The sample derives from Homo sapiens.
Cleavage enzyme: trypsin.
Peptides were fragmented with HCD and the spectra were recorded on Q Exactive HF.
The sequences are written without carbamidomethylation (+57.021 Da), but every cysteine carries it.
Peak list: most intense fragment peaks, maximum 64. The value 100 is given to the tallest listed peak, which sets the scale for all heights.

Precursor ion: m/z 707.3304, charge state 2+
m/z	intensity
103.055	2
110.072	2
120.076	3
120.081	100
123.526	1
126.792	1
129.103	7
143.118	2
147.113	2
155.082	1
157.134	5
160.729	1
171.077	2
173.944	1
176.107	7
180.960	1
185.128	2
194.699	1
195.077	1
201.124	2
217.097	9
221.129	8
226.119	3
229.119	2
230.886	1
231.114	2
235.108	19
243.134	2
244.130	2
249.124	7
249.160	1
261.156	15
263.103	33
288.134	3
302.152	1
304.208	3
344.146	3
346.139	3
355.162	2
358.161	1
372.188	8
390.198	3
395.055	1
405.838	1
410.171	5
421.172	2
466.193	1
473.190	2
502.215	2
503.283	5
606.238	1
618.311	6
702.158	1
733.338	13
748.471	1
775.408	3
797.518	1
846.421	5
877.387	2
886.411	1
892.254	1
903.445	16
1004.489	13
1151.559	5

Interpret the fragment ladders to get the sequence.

Neutral precursor mass: 1412.646 Da, from m/z 707.3304 at charge 2+.

y series | from C-terminus | start H2O + H+ (19.018):
y1 147.113: +128.095 = K
y2 261.156: +114.043 = N
y3 390.198: +129.042 = E
y4 503.283: +113.085 = L/I
y5 618.311: +115.028 = D
y6 733.338: +115.027 = D
y7 846.421: +113.083 = L/I
y8 903.445: +57.024 = G
y9 1004.489: +101.044 = T
y10 1151.559: +147.070 = F
How far from the last y ion to MH+? 262.09 = possibly D + F, or M + M (order not shown)

From the N-terminus, the b series, with one proton (1.007) as its origin:
b2 263.103: +262.096 = possibly D + F, or M + M (order not shown)
b3 410.171: +147.068 = F

Result: [262.096 Da]FTGLDDLENK, incomplete where a mass is shown. L is written for L/I.

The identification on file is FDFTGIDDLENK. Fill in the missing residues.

262.096: FD, 262.095 by calculation
Total: 1412.646 Da calculated, 1412.646 Da from the precursor.

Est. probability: 0.99
Annotated peaks: 120.081 (imm(F)); 263.103 (b2); 235.108 (a2); 903.445 (y8); 261.156 (y2); 733.338 (y6); 1004.489 (y9); 221.129 (int FT-CO); 372.188 (y3-H2O); 129.103 (y1-H2O); 249.124 (int FT); 618.311 (y5); 503.283 (y4); 410.171 (b3); 846.421 (y7); 1151.559 (y10); 344.146 (int IDD); 390.198 (y3); 244.130 (y2-NH3); 229.119 (int ID); 421.172 (int DFTG); 201.124 (int ID-CO); 243.134 (int LE); 231.114 (int FT-H2O); 147.113 (y1); 473.190 (int DDLE); 358.161 (int DLE); 886.411 (y8-NH3)